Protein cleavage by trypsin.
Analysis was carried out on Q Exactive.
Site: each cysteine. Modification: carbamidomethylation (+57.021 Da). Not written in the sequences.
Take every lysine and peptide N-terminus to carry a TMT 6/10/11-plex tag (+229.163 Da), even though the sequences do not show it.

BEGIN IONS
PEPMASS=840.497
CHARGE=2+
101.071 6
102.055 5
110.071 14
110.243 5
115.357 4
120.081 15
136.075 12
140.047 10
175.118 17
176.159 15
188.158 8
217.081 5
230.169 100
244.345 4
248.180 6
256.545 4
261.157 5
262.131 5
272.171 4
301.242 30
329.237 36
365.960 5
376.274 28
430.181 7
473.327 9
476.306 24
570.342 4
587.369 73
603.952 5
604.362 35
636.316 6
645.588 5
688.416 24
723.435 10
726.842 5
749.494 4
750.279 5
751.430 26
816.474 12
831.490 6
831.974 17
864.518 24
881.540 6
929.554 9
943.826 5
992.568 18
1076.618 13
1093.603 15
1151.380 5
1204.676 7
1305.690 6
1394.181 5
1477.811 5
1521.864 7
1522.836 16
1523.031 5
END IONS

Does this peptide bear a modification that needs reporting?
No modification to report.

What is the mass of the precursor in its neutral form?
1678.979 Da; that is (m/z − 1.00728) times 2.

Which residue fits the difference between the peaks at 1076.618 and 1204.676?
It works out to 128.058, which fits glutamine (Q) (residue mass 128.059).

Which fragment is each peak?
376.274: y1 +K
587.369: y3 +PN
688.416: y4 +T
816.474: y5 +Q
929.554: y6 +L
1076.618: y7 +F
1204.676: y8 +Q
329.237: b1 +V
476.306: b2 +F
604.362: b3 +Q
751.430: b4 +F
864.518: b5 +L
992.568: b6 +Q
570.342: y3-NH3
301.242: a1
723.435: a4
831.490: precursor-H2O²⁺
831.974: precursor-NH3²⁺
261.157: internal-FL
101.071: imm(Q)
120.081: imm(F)
230.169: cleaved tag

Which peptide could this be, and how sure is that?
* VFQFLQTPNK - 0.99

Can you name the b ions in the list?
b1, b2, b3, b4, b5 and b6.